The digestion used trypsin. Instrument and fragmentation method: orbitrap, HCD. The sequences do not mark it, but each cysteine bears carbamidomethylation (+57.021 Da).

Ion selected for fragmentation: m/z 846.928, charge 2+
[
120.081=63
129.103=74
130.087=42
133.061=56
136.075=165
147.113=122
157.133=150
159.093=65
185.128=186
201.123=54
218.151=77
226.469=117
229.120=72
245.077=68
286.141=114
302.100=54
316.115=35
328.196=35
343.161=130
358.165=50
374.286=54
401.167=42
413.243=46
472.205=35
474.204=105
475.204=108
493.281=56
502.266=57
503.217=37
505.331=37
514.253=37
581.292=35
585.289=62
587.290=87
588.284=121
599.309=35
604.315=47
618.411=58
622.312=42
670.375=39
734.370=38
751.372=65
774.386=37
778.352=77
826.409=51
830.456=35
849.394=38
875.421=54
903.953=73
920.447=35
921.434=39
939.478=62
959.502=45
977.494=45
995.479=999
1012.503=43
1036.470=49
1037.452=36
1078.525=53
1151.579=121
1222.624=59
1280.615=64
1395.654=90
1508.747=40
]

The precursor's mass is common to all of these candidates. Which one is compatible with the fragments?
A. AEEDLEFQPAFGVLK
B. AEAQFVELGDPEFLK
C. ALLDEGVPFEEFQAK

C, that is, ALLDEGVPFEEFQAK. b and y ions matched: 1 for A, 1 for B and 13 for C.

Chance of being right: 99%
Identified fragments:
ion	m/z
immonium F	120.081
y1-18	129.103
y1-17	130.087
y1	147.113
a2	157.133
b2	185.128
y2-17	201.123
y2	218.151
int(LD)	229.120
int(DE)	245.077
int(EGV)	286.141
int(DEG)	302.100
int(LDE)	358.165
int(DEGV)	401.167
b4	413.243
y4	493.281
int(PFEE)	503.217
b6-18	581.292
b6	599.309
y5-18	604.315
y5	622.312
y6	751.372
y8-18	977.494
y8	995.479
y10	1151.579
y11	1280.615
y12	1395.654
y13	1508.747